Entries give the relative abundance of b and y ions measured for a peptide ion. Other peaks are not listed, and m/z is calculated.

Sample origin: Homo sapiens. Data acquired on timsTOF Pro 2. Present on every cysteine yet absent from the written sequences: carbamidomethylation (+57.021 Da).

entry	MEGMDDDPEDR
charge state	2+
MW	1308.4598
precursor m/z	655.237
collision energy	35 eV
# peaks
261.0904 / 7841 [b2]
290.1459 / 882 [y2]
318.1118 / 9999 [b3]
419.1885 / 2744 [y3]
449.1523 / 7939 [b4]
516.2413 / 8529 [y4]
631.2682 / 5883 [y5]
679.2062 / 4509 [b6]
746.2952 / 4216 [y6]
861.3221 / 5786 [y7]
992.3625 / 1078 [y8]
1049.3840 / 9706 [y9]
1178.4266 / 5981 [y10]

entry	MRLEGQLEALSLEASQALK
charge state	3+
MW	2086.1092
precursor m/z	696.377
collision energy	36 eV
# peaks
430.2478 / 7167 [y8++]
479.2448 / 6816 [b8++]
587.2970 / 4336 [b5]
617.3617 / 9999 [y6]
715.3556 / 7787 [b6]
746.4043 / 4514 [y7]
828.4396 / 2212 [b7]
900.4911 / 4514 [y17++]
946.5204 / 3274 [y9]
957.4822 / 8319 [b8]
1028.5193 / 3894 [b9]
1059.6045 / 3894 [y10]
1130.6416 / 6284 [y11]

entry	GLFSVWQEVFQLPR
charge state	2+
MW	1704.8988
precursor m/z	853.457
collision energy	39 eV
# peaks
385.2558 / 8422 [y3]
405.2133 / 8944 [b4]
513.3143 / 5659 [y4]
660.3828 / 7763 [y5]
690.3610 / 8422 [b6]
759.4512 / 9999 [y6]
888.4938 / 8422 [y7]
947.4622 / 5000 [b8]
1016.5524 / 5263 [y8]
1202.6317 / 5131 [y9]
1301.7001 / 5000 [y10]

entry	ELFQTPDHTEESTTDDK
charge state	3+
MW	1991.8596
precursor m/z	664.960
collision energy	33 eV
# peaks
478.2144 / 8305 [y4]
581.7466 / 9999 [y10++]
639.2600 / 7055 [y11++]
666.2941 / 3659 [y6]
687.7864 / 4018 [y12++]
738.3102 / 3303 [y13++]
802.3395 / 7499 [y14++]
875.8738 / 5356 [y15++]
1025.4270 / 2142 [y9]
1374.5656 / 4909 [y12]

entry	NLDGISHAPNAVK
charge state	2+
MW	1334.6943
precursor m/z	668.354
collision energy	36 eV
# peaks
317.2183 / 5585 [y3]
343.1612 / 5883 [b3]
400.1827 / 9999 [b4]
431.2613 / 6860 [y4]
513.2667 / 5688 [b5]
528.3140 / 4216 [y5]
599.3511 / 9413 [y6]
600.2988 / 8139 [b6]
736.4100 / 5488 [y7]
808.3948 / 5390 [b8]
823.4421 / 3530 [y8]
905.4476 / 4411 [b9]
936.5261 / 6078 [y9]
993.5476 / 9115 [y10]
1090.5276 / 3823 [b11]
1108.5746 / 2744 [y11]

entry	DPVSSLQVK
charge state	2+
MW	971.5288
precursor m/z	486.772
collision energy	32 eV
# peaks
246.1812 / 3156 [y2]
312.1554 / 3684 [b3]
374.2398 / 3210 [y3]
399.1874 / 5107 [b4]
487.3239 / 6103 [y4]
574.3559 / 3894 [y5]
661.3879 / 9999 [y6]
727.3621 / 1316 [b7]
760.4564 / 2263 [y7]
857.5091 / 2632 [y8]

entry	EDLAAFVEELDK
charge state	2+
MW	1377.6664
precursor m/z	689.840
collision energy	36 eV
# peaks
245.0768 / 3274 [b2]
262.1397 / 4643 [y2]
358.1609 / 3510 [b3]
375.2238 / 3154 [y3]
429.1980 / 4582 [b4]
500.2351 / 3869 [b5]
504.2664 / 3034 [y4]
633.3090 / 9999 [y5]
647.3035 / 4465 [b6]
732.3774 / 5834 [y6]
879.4458 / 7382 [y7]
950.4829 / 5952 [y8]
1021.5201 / 6845 [y9]
1134.6041 / 2976 [y10]

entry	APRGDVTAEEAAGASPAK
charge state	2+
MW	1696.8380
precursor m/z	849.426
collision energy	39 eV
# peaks
315.2027 / 9999 [y3]
402.2347 / 1000 [y4]
497.2467 / 2273 [b5]
596.3151 / 4091 [b6]
601.3304 / 4909 [y7]
1102.5375 / 2727 [y12]
1296.6179 / 5908 [b14]
1383.6499 / 1909 [b15]

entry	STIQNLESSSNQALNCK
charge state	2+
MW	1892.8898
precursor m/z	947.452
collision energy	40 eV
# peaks
307.1435 / 7607 [y2]
421.1864 / 9999 [y3]
430.2296 / 6899 [b4]
534.2704 / 7465 [y4]
544.2725 / 6899 [b5]
605.3076 / 7885 [y5]
657.3566 / 9574 [b6]
733.3661 / 2817 [y6]
786.3992 / 6054 [b7]
847.4091 / 6479 [y7]
934.4411 / 5351 [y8]
960.4633 / 6620 [b9]
1021.4731 / 5634 [y9]
1108.5051 / 8027 [y10]
1237.5477 / 8871 [y11]
1289.5968 / 9154 [b12]
1350.6318 / 5776 [y12]
1360.6339 / 8310 [b13]
1464.6747 / 1831 [y13]
1473.7180 / 4365 [b14]

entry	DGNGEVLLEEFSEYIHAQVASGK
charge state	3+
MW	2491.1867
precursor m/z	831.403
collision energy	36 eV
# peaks
362.2034 / 3816 [y4]
473.1627 / 5341 [b5]
537.2905 / 8241 [y10++]
572.2311 / 7709 [b6]
660.3675 / 4885 [y7]
718.8621 / 9540 [y13++]
798.3992 / 3359 [b8]
904.4467 / 4580 [y16++]
910.5105 / 1755 [y9]
960.9887 / 9999 [y17++]
1010.5229 / 6562 [y18++]

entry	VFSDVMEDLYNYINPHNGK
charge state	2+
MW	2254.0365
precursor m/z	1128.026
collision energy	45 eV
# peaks
318.1772 / 8481 [y3]
449.2031 / 5722 [b4]
455.2361 / 5932 [y4]
548.2715 / 4621 [b5]
552.2889 / 9999 [y5]
666.3318 / 3034 [y6]
679.3120 / 3310 [b6]
779.4158 / 3242 [y7]
923.3815 / 5170 [b8]
942.4792 / 2551 [y8]
1036.4656 / 828 [b9]
1056.5221 / 4897 [y9]
1199.5289 / 4345 [b10]
1313.5718 / 2619 [b11]
1332.6696 / 2207 [y11]

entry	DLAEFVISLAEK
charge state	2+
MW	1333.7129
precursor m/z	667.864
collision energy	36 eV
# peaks
229.1183 / 4191 [b2]
276.1554 / 1313 [y2]
300.1554 / 7323 [b3]
347.1925 / 3181 [y3]
429.1980 / 3789 [b4]
460.2766 / 2981 [y4]
547.3086 / 9999 [y5]
576.2664 / 1363 [b5]
660.3926 / 7270 [y6]
675.3348 / 2778 [b6]
759.4611 / 4597 [y7]
906.5295 / 2121 [y8]
1035.5721 / 2878 [y9]
1106.6093 / 2171 [y10]

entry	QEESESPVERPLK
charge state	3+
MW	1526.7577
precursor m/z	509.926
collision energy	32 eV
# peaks
260.1969 / 8651 [y2]
419.7609 / 9999 [y7++]
463.2769 / 4423 [y8++]
513.3508 / 4807 [y4]
571.3142 / 2595 [y10++]
586.2650 / 5385 [b10++]
642.3933 / 6440 [y5]
691.3333 / 3174 [b12++]
741.4617 / 9711 [y6]
838.5145 / 4519 [y7]
925.5466 / 4326 [y8]
1054.5891 / 4135 [y9]
1141.6212 / 3269 [y10]

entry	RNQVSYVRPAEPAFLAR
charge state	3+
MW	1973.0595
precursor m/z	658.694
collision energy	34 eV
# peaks
502.2752 / 3964 [b8++]
577.3456 / 3047 [y5]
585.3104 / 9540 [b5]
586.3202 / 1781 [b10++]
650.8415 / 5400 [b11++]
674.3984 / 1149 [y6]
695.3855 / 5346 [y12++]
734.8864 / 9999 [b13++]
748.3737 / 2988 [b6]
803.4410 / 2470 [y7]
808.4206 / 4311 [b14++]
900.4812 / 6147 [b16++]
909.4865 / 5400 [y16++]
971.5309 / 3620 [y9]
1127.6320 / 2815 [y10]